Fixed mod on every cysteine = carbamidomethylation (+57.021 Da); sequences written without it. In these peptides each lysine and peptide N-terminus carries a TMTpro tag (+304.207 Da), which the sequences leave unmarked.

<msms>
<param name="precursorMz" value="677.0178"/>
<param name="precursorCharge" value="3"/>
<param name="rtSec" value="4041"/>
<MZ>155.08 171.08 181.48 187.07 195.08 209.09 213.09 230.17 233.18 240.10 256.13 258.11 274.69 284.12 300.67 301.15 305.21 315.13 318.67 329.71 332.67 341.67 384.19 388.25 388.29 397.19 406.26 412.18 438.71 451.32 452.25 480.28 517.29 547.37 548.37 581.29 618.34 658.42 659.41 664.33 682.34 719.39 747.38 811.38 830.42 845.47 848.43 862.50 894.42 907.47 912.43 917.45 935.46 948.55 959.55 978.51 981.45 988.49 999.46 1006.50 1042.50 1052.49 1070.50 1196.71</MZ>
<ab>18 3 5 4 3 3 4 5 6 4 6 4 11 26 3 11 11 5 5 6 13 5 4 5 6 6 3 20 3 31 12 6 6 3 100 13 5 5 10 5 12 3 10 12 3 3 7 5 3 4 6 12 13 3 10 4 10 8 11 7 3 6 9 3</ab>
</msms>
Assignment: M[Oxidation]ETETSAPGEQPK, 0.99
Elemental formula: C73[13C]14H143N17[15N]4O31S
Mass error: -0.7 ppm
Intensity explained: 75%
Bond coverage: 10 of 12
Precursor neutral mass: 2028.032 Da
Peak labels: 451.32: y1 | 548.37: y2 | 274.69: y2^2 | 862.50: y5 | 959.55: y6 | 480.28: y6^2 | 452.25: b1 | 581.29: b2 | 682.34: b3 | 811.38: b4 | 912.43: b5 | 999.46: b6 | 1070.50: b7 | 658.42: y3-H2O | 659.41: y3-NH3 | 845.47: y5-NH3 | 517.29: b2-CH4SO | 618.34: b3-CH4SO | 664.33: b3-H2O | 747.38: b4-CH4SO | 848.43: b5-CH4SO | 894.42: b5-H2O | 935.46: b6-CH4SO | 981.45: b6-H2O | 1006.50: b7-CH4SO | 1052.49: b7-H2O | 1042.50: a7 | 155.08: internal-PG | 187.07: internal-GE | 240.10: internal-EQ-H2O | 256.13: internal-SAP | 258.11: internal-EQ | 284.12: internal-PGE | 315.13: internal-GEQ | 412.18: internal-PGEQ | 305.21: whole tag

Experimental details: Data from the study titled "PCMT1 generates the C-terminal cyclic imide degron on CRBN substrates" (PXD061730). Species listed for the study: Homo sapiens and Mus musculus. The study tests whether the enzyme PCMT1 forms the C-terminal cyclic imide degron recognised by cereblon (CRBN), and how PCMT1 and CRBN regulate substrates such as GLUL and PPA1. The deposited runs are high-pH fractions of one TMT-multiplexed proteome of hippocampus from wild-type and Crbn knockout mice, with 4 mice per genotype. Proteins were cut into peptides with trypsin. MS/MS on Orbitrap Eclipse, fragmentation by HCD.